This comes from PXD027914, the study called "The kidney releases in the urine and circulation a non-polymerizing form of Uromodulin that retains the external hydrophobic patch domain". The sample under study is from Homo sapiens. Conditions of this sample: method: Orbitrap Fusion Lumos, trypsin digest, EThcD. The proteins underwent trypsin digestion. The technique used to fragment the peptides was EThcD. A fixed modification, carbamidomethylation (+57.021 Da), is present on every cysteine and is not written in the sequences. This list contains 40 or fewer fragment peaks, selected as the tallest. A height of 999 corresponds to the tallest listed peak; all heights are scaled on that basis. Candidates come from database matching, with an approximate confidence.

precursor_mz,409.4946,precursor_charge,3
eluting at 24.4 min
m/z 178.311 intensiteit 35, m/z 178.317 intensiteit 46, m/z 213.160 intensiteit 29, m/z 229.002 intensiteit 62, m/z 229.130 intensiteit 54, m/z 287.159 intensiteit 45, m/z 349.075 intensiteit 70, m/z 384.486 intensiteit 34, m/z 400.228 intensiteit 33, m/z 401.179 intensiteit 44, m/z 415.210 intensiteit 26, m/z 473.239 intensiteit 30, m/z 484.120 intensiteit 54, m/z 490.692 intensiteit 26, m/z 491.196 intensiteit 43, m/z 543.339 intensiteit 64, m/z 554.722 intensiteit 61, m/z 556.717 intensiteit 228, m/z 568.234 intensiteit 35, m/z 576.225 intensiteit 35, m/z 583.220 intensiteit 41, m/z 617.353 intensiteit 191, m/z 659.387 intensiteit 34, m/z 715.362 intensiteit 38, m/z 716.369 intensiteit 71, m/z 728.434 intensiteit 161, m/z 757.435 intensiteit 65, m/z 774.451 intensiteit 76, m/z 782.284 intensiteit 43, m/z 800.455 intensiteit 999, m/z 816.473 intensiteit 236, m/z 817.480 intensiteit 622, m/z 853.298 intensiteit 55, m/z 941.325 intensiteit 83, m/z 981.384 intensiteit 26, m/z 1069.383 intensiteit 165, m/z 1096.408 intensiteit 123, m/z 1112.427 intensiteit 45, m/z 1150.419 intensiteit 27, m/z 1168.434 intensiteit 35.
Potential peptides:
  NSYM(ox)HCNER [80%]
Measured neutral mass: 1225.462 Da
Fragment matches: 401.179 y3-NH3 | 556.717 y8++ | 1069.383 c8 | 1096.408 z8 | 1112.427 y8